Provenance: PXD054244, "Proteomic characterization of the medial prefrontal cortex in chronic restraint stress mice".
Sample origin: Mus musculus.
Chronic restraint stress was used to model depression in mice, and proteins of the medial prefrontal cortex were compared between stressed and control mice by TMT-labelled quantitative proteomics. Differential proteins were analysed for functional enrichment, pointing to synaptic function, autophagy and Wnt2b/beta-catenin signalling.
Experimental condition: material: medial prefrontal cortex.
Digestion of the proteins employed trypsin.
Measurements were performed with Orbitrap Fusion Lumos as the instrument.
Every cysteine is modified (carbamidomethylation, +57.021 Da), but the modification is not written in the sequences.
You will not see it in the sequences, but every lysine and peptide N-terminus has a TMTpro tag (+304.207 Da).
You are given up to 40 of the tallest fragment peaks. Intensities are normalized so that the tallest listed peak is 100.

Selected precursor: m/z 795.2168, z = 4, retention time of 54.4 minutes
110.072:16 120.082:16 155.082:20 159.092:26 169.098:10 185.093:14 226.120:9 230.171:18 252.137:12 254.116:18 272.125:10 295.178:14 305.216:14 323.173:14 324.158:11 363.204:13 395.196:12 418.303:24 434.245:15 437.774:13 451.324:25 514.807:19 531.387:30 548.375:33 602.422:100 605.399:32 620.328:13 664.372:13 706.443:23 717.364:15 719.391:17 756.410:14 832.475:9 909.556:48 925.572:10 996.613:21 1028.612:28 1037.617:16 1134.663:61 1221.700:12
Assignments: 451.324 is y1 +K | 548.375 is y2 +P | 605.399 is y3 +G | 706.443 is y4 +T | 437.774 is y6^2 +PA | 1028.612 is y8 +PG | 514.807 is y8^2 | 418.303 is b1 +L | 531.387 is b2 +L | 602.422 is b3 +A | 925.572 is b6 +PPE | 996.613 is b7 +A | 155.082 is internal PG | 169.098 is internal AP | 226.120 is internal APG | 252.137 is internal PGP | 323.173 is internal APGP | 324.158 is internal PPE | 363.204 is internal PAPP | 395.196 is internal APPE | 434.245 is internal PPPAA | 620.328 is internal PPPAAW | 159.092 is immonium W | 305.216 is tag ion
Potential peptides:
1) LLAPPEAPGPAPPPAAWVIPGPATGPK: probable, 90%
Formula: C139[13C]14H239N31[15N]4O37 | Monoisotopic mass: 3176.8247 Da | Explained intensity: 63% | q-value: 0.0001 | Source protein: Calmodulin-regulated spectrin-associated protein 3 (Camsap3, Q80VC9) | Precursor neutral mass: 3176.838 Da | Residues the ladder does not order: P4-E6, P8-I19, P20-G21, P22-A23